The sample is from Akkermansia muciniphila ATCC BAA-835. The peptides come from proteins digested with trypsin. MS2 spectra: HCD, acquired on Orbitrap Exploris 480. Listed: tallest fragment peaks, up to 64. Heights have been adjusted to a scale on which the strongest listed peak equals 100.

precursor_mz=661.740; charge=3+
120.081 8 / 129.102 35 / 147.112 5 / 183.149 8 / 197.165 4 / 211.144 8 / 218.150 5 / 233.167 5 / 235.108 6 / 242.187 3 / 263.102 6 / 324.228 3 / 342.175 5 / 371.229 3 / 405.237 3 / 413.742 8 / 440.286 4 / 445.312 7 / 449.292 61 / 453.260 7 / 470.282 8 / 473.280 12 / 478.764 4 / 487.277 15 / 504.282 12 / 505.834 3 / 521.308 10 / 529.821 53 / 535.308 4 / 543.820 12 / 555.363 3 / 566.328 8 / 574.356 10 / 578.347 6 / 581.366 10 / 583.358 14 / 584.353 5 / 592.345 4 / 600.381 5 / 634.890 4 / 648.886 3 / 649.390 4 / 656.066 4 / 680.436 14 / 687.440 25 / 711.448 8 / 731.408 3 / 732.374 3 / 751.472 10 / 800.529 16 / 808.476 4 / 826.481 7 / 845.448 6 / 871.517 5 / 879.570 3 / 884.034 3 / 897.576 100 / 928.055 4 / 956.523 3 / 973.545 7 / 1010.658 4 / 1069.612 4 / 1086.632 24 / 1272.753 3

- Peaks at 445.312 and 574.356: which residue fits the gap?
  Difference 129.044, in line with glutamate (E) (residue mass 129.043).

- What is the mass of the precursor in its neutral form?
  Mass (neutral) 1982.198 Da, computed as (m/z − 1.00728) × 3.

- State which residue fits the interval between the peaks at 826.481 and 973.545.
  Peak-to-peak difference 147.064; matches phenylalanine (F), residue mass 147.068.

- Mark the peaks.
  y1 147.11 | y2 218.15 | y4 445.31 | y5 574.36 | y6 687.44 | y7 800.53 | y8 897.58 | y8++ 449.29 | y9 1010.66 | y9++ 505.83 | y11 1272.75 | y15++ 871.52 | y16++ 928.06 | b2 242.19 | b5 583.36 | b6 711.45 | b7 826.48 | b7++ 413.74 | b8 973.55 | b8++ 487.28 | b9 1086.63 | b9++ 543.82 | b10++ 592.35 | b11++ 648.89 | y1-H2O 129.10 | y8-H2O 879.57 | y8-H2O++ 440.29 | b5-NH3 566.33 | b7-H2O 808.48 | b8-NH3 956.52 | b8-NH3++ 478.76 | b9-NH3 1069.61 | b9-NH3++ 535.31 | a5 555.36 | precursor-NH3+++ 656.07 | internal-LP-CO 183.15 | internal-LP 211.14 | internal-DF-CO 235.11 | internal-DF 263.10 | internal-LPL 324.23 | internal-INN 342.18 | internal-LEK 371.23 | internal-LKDF 504.28 | internal-PLLEK 581.37 | internal-PLLEKV 680.44 | immonium F 120.08 | b11++ 13C 649.39

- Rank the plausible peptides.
  KINNLKDFLPLLEKVAK [99%]

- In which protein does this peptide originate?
  Chaperonin GroEL (groEL, B2UKV8), residues 225 to 241.

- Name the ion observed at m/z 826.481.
  Ion: b7. m/z: 826.481. Corresponds to the first 7 residues (KINNLKD), charge 1+.

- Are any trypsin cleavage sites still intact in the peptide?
  Yes; the enzyme missed 3, after K1, K6 and K14.